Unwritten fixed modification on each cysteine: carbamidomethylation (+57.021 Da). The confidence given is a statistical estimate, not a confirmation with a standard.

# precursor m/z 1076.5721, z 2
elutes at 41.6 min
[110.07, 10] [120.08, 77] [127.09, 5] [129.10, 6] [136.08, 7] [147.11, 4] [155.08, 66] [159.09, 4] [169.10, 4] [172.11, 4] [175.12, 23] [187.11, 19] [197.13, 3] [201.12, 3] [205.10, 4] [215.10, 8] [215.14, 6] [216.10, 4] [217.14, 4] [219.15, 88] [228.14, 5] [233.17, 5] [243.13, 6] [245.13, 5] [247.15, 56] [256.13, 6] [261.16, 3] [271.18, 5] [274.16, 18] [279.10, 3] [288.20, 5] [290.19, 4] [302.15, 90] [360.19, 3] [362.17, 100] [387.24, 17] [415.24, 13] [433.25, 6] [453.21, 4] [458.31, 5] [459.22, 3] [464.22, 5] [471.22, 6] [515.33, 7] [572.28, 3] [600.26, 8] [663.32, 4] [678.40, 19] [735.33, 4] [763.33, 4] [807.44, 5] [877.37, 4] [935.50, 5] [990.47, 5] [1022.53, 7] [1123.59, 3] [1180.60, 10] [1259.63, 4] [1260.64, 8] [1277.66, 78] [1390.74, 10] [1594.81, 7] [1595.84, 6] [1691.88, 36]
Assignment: FVDVPGFLPGTSQEYGGIIR - 0.99
Modified residues: none | Precursor mass error: +13.7 ppm | Share of listed intensity explained: 83% | Bond coverage: 15 of 19 | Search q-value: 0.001 | Precursor neutral mass: 2151.130 Da | Termini: one end was not made by the enzyme | Order taken from the database: F1-V2, P5-F7, G17-I18
Interpreted peaks: 120.08 is imm. F, 127.09 is int PG-CO, 136.08 is imm. Y, 155.08 is int PG, 175.12 is y1, 187.11 is int VD-CO, 197.13 is int VP, 205.10 is int GF, 215.10 is int VD, 216.10 is int SQ, 219.15 is a2, 228.14 is int GGI, 233.17 is int FL-CO, 247.15 is b2, 256.13 is int PGT, 261.16 is int FL, 271.18 is y2-NH3, 288.20 is y2, 302.15 is int PGF, 362.17 is b3, 415.24 is int PGFL, 458.31 is y4, 471.22 is int PGTSQ, 515.33 is y5, 600.26 is int PGTSQE, 678.40 is y6, 807.44 is y7, 935.50 is y8, 1022.53 is y9, 1123.59 is y10, 1180.60 is y11, 1260.64 is y12-NH3, 1277.66 is y12, 1390.74 is y13, 1691.88 is y16

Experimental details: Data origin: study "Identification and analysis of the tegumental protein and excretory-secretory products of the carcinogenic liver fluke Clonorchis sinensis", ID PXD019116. Species in the dataset: Rattus norvegicus and Clonorchis sinensis. Proteome characterisation of adult Clonorchis sinensis liver flukes, a carcinogenic parasite, to find excretory-secretory products, tegument proteins and outer surface proteins. Three fractions were each analysed once: 6-h culture supernatant, sequentially extracted tegument, and surface-biotinylated proteins purified by streptavidin. Sample conditions: time: adult stage. Cleaved with trypsin. What were the spectra measured on? LTQ Orbitrap Elite.